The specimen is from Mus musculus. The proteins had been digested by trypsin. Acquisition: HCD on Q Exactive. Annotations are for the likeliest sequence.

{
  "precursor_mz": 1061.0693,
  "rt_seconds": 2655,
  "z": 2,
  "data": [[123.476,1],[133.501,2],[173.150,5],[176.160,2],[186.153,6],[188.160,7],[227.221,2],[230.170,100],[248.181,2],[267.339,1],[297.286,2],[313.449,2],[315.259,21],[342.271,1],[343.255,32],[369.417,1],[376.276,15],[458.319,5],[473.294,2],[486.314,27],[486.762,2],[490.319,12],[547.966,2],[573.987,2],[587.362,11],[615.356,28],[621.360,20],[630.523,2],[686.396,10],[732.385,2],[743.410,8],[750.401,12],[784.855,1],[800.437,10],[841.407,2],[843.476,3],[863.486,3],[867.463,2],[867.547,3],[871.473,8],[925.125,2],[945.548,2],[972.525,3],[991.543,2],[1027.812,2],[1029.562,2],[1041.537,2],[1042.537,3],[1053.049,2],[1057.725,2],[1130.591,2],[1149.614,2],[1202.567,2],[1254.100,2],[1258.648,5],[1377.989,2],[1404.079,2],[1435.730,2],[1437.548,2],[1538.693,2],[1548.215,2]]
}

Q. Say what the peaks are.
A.
y(1)+ +K[TMT6plex] 376.276
y(2)+ +N 490.319
y(3)+ +M 621.360
y(4)+ +E 750.401
y(5)+ +I 863.486
y(6)+ +Q 991.543
y(8)+ +SA 1149.614
b(1)+ +[TMT6plex]-L 343.255
b(2)+ +E[Methyl] 486.314
b(3)+ +E 615.356
b(4)+ +A 686.396
b(5)+ +G 743.410
b(6)+ +G 800.437
b(7)+ +A 871.473
b(8)+ +T 972.525
b(10)+ +SA 1130.591
b(11)+ +Q 1258.648
y(2)-NH3+ 473.294
y(4)-H2O+ 732.385
b(9)-H2O+ 1041.537
a(1)+ 315.259
a(2)+ 458.319
a(3)+ 587.362
a(7)+ 843.476
whole tag 230.170
b(9)-H2O+ isotope 1042.537

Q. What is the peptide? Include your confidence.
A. [TMT6plex]-LE[Methyl]EAGGATSAQIEMNK[TMT6plex]
Certainty: high

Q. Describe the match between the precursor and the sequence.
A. Referenced to the computed m/z of 1061.0667, the error is +2.4 ppm.

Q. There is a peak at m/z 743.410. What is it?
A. Identity of m/z 743.410: b(5)+ - the first 5 residues (LEEAG), charge 1+.

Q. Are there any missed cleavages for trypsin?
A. None.